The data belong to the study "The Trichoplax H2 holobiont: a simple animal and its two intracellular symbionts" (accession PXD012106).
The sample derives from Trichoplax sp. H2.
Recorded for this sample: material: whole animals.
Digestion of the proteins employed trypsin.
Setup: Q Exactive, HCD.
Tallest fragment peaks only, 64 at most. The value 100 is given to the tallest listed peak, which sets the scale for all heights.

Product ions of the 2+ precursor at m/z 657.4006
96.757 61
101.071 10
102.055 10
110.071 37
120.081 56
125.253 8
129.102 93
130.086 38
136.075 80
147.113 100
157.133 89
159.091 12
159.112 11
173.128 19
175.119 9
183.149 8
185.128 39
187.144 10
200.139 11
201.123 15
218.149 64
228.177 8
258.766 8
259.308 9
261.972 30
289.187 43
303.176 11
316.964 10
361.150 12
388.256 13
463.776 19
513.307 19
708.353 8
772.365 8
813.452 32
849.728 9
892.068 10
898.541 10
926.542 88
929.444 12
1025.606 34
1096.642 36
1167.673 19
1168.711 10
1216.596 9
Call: [Acetyl]-ALARPVYLVAAK
Match confidence: good, 90%
Elemental formula: C62H104N16O15
Precursor error: -0.0 ppm
Explained intensity: 68%
Bonds covered: 5 of 11
Precursor neutral mass: 1312.787 Da
Annotation:
- y1, 147.11
- y1-H2O, 129.10
- internal LA-CO, 157.13
- b8, 926.54
- imm(Y), 136.08
- y2, 218.15
- y3, 289.19
- internal LA, 185.13
- y1-NH3, 130.09
- b10, 1096.64
- b9, 1025.61
- b7, 813.45
- b9++, 513.31
- b8++, 463.78
- b11, 1167.67
- y2-NH3, 201.12
- y4, 388.26
- y2-H2O, 200.14
- a8, 898.54